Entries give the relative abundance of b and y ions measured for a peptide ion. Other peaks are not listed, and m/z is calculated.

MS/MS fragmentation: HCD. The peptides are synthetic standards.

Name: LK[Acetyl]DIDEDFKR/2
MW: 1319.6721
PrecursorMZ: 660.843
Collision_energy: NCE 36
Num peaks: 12
175.119 41 y1
284.197 25 b2
303.214 8 y2
399.224 27 b3
450.282 27 y3
565.309 11 y4
604.301 11 y9 2+
694.352 34 y5
809.379 38 y6
922.463 39 y7
1037.490 100 y8
1207.595 16 y9

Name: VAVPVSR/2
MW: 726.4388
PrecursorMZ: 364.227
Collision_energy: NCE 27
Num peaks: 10
171.113 40 b2
175.119 3 y1
229.640 27 y4 2+
262.151 3 y2
270.181 3 b3
279.174 4 y5 2+
361.219 5 y3
458.272 100 y4
557.341 19 y5
628.378 14 y6

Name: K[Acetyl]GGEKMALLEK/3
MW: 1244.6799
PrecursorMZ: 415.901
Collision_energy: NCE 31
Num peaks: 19
147.113 73 y1
228.134 40 b2
271.650 3 b5 2+
276.155 58 y2
285.156 53 b3
372.689 9 b7 2+
389.239 69 y3
414.198 50 b4
416.752 14 y7 2+
502.324 44 y4
509.784 12 y9 2+
538.294 84 y10 2+
542.293 22 b5
573.361 100 y5
673.334 13 b6
704.401 43 y6
744.371 33 b7
832.496 12 y7
857.455 29 b8

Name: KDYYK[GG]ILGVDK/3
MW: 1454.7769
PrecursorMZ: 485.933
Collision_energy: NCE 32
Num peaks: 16
147.113 17 y1
244.129 20 b2
262.140 55 y2
266.160 3 y5 2+
361.208 11 y3
406.701 7 b5 2+
407.193 17 b3
418.230 99 y4
443.771 4 y7 2+
463.243 3 b6 2+
531.314 100 y5
570.256 22 b4
644.398 40 y6
812.394 27 b5
886.536 2 y7
925.478 16 b6

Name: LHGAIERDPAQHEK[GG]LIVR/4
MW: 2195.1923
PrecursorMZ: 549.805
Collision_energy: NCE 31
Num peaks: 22
175.119 7 y1
251.150 30 b2
274.187 2 y2
308.172 2 b3
387.271 4 y3
436.272 3 y6 2+
446.735 2 b8 2+
485.576 1 b13 3+
500.355 7 y4
504.801 7 y7 2+
594.810 5 b11 2+
604.349 4 y9 2+
606.671 2 y14 3+
630.350 10 y15 3+
649.357 100 y16 3+
652.875 30 y10 2+
663.339 2 b12 2+
695.043 12 y17 3+
742.493 8 y5
871.536 9 y6
973.532 2 y16 2+
1008.595 3 y7

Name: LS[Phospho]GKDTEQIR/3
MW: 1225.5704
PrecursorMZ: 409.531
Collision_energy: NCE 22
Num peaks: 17
175.119 14 y1
208.634 2 y3 2+
281.090 8 b2
288.203 19 y2
291.120 3 b5 2+
323.680 3 y5 2+
341.644 4 b6 2+
406.165 11 b7 2+
416.262 53 y3
445.241 7 y7 2+
470.195 2 b8 2+
473.751 45 y8 2+
545.304 15 y4
557.250 100 y9 2+
646.352 13 y5
682.281 1 b6
761.379 26 y6

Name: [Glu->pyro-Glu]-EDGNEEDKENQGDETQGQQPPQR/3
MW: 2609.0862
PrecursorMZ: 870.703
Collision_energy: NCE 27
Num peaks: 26
175.119 6 y1
249.145 15 y4 2+
398.131 4 b4
400.230 11 y3
469.744 5 y8 2+
497.283 100 y4
520.268 4 y9 2+
527.173 13 b5
571.715 3 b10 2+
625.342 14 y5
635.745 2 b11 2+
656.216 4 b6
753.400 7 y6
810.422 36 y7
929.354 4 b17 2+
938.480 13 y8
1028.380 8 b9
1039.528 6 y9
1042.467 3 y18 2+
1057.412 7 b19 2+
1142.423 7 b10
1168.571 3 y10
1270.482 8 b11
1340.619 2 y12
1442.530 5 b13
1571.573 5 b14

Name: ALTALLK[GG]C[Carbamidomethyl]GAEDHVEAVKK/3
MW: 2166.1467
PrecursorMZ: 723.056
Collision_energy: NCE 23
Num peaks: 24
147.113 14 y1
185.128 35 b2
275.208 6 y2
286.176 25 b3
357.213 21 b4
405.745 6 y7 2+
445.313 5 y4
463.259 3 y8 2+
470.297 27 b5
563.299 3 y10 2+
583.381 12 b6
591.809 12 y11 2+
671.825 44 y12 2+
792.894 81 y13 2+
810.483 3 y7
825.519 10 b7
849.436 100 y14 2+
897.446 9 b16 2+
905.978 71 y15 2+
941.496 54 y16 2+
946.980 9 b17 2+
985.550 3 b8
992.020 88 y17 2+
1011.028 8 b18 2+